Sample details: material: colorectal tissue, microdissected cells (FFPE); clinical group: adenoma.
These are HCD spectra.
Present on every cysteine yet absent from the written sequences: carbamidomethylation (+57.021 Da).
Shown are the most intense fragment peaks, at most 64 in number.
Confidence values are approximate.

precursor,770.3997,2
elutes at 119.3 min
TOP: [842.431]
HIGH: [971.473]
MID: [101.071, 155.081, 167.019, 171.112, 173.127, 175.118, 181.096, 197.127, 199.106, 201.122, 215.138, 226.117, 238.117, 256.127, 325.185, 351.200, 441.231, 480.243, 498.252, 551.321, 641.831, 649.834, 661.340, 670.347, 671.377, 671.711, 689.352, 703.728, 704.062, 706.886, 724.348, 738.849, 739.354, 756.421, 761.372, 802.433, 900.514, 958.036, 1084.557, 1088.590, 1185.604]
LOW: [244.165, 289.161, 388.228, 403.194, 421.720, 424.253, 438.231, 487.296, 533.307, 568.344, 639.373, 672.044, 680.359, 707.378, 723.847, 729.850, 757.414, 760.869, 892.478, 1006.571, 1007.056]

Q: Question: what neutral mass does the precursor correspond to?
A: 1538.785 Da, calculated as (m/z − 1.00728) × 2.

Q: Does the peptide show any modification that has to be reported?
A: No modifications to list.

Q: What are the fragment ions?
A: internal-GP 155.081; internal-LG 171.112; a2 173.127; y1 175.118; internal-PT-18 181.096; internal-TL-18 197.127; internal-PT 199.106; b2 201.122; internal-TL 215.138; internal-GPT-18 238.117; internal-GPT 256.127; y2 289.161; y3 388.228; y7^2+ 421.720; b5-18 438.231; internal-PTLE 441.231; y4 487.296; b6-18 551.321; y11^2+ 641.831; y12-18^2+ 661.340; y12^2+ 670.347; b7-18 680.359; y7 842.431; y8 971.473; y9 1084.557; y10 1185.604

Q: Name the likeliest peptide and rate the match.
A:
1. SLGPTLEPEEVVNR, 99%